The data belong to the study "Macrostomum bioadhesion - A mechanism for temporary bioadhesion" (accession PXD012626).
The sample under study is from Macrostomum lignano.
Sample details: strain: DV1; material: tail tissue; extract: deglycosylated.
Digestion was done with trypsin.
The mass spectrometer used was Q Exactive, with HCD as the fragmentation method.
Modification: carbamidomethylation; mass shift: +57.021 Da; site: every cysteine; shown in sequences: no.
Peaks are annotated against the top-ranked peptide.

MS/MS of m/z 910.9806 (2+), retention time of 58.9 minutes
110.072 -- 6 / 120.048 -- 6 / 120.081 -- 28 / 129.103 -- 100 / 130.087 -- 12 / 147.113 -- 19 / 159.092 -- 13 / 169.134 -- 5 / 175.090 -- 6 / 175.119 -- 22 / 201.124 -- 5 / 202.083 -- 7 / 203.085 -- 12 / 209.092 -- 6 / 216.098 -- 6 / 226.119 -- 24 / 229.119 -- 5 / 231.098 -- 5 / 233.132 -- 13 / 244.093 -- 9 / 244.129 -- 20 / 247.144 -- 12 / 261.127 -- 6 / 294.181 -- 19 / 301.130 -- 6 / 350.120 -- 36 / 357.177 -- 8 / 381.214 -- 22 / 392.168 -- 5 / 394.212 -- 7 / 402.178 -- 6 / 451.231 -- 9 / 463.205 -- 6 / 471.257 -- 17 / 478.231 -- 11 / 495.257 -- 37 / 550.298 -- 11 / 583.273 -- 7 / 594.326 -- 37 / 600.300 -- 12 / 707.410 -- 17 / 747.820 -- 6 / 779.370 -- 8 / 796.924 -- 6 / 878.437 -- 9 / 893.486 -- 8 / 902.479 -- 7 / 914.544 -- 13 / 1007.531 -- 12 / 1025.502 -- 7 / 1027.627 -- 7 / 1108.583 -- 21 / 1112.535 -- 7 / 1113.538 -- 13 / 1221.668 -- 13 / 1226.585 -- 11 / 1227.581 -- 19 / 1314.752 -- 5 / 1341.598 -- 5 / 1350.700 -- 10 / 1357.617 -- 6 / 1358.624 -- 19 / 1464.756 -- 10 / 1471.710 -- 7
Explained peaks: y1 = 147.113 | y2 = 294.181 | y3 = 381.214 | y4 = 495.257 | y5 = 594.326 | y6 = 707.410 | y7 = 893.486 | y8 = 1007.531 | y9 = 1108.583 | y10 = 1221.668 | y11 = 1350.700 | y12 = 1464.756 | y13^2 = 796.924 | b2 = 229.119 | b4 = 471.257 | b5 = 600.300 | y1-H2O = 129.103 | y1-NH3 = 130.087 | y4-NH3 = 478.231 | b5-NH3 = 583.273 | a2 = 201.124 | int. NS = 202.083 | int. TN = 216.098 | int. NE = 244.093 | int. DK = 244.129 | int. NW = 301.130 | int. NEL = 357.177 | int. TNW = 402.178 | imm. F = 120.081 | imm. W = 159.092
Proposed sequence: IDKNELTNWIVNSFK
P(correct): 99%
Not ruled out: n/a
Modifications: none
Elemental formula: C83H129N21O25
Theoretical neutral mass: 1819.9468 Da
Precursor mass error: -0.1 ppm
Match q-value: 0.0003
Residues whose order the peaks leave open: I1-D2
Another precursor seems to contribute: AMM[Oxidation]IMNSFVNDVFER, charge 2, m/z 910.41; its peaks: y1 = 175.119 | b2 = 203.085 | b3 = 350.120 | y3 = 451.231 | b4 = 463.205 | y4 = 550.298 | y6 = 779.370 | y7 = 878.437 | y8 = 1025.502 | y9 = 1112.535 | y10 = 1226.585 | y11 = 1357.617